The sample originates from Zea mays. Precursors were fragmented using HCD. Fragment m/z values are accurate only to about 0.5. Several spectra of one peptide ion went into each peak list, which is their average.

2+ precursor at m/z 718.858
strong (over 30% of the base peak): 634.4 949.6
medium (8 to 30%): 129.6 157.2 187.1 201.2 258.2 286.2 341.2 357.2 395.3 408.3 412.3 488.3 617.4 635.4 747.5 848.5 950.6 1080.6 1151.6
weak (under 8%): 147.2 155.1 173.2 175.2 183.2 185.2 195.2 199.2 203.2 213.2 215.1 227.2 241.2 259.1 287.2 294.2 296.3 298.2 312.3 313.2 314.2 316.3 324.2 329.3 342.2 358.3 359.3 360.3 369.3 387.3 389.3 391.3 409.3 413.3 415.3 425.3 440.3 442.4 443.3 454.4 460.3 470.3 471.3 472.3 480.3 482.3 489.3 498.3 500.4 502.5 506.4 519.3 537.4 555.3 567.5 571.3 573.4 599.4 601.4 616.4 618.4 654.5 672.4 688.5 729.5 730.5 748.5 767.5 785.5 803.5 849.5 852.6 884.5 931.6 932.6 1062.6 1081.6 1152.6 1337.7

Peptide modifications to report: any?
No, nothing to report.

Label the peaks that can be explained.
147.2 y1 | 157.2 b2 | 258.2 a3 | 286.2 b3 | 294.2 y2 | 329.3 a4 | 357.2 b4 | 358.3 b4 isotope | 391.3 y3-17 | 408.3 y3 | 409.3 y3 isotope | 460.3 a5 | 470.3 b5-18 | 488.3 b5 | 489.3 b5 isotope | 519.3 y4-18 | 537.4 y4 | 571.3 b6-18 | 616.4 y5-18 | 617.4 y5-17 | 618.4 y5-17 isotope | 634.4 y5 | 635.4 y5 isotope | 672.4 b7-18 | 729.5 y6-18 | 730.5 y6-17 | 747.5 y6 | 748.5 y6 isotope | 785.5 b8-18 | 803.5 b8 | 848.5 y7 | 849.5 y7 isotope | 931.6 y8-18 | 949.6 y8 | 950.6 y8 isotope | 1062.6 y9-18 | 1080.6 y9 | 1081.6 y9 isotope | 1151.6 y10 | 1152.6 y10 isotope | 1337.7 y12

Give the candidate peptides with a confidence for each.
VGEAMTTLPENFK [99%]

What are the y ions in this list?
y1, y2, y3, y4, y5, y6, y7, y8, y9, y10 and y12.

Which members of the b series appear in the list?
b2, b3, b4, b5 and b8.

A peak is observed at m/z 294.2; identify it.
m/z 294.2, ion y2, the last 2 residues (FK), charge 1+.